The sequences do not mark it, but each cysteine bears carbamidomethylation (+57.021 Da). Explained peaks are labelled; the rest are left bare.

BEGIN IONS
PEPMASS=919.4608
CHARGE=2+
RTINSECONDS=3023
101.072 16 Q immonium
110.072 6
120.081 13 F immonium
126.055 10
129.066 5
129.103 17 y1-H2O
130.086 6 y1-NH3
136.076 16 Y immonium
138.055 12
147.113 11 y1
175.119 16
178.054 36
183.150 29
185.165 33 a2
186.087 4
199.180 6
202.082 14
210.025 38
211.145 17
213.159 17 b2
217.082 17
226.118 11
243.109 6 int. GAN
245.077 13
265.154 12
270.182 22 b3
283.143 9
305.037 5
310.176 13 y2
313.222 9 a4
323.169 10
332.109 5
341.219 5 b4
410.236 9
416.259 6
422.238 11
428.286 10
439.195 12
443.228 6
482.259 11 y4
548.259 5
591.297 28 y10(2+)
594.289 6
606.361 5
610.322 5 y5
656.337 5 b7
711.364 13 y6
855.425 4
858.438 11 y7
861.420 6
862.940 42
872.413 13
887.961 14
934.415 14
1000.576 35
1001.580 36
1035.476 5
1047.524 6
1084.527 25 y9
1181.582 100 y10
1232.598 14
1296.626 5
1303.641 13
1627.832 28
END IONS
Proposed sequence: VLGANSNPPEFTQTAYK at M+1
Posterior probability: 0.90
Calculated mass: 1835.9054 Da
Share of listed intensity explained: 40%
Bond coverage: 11 of 16
Species: Homo sapiens

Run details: This one is from Homo sapiens. Sample details: material: colon tissue; method: LC-MS/MS, Q Exactive HF. Proteins were digested with trypsin. For these spectra the fragmentation method was HCD.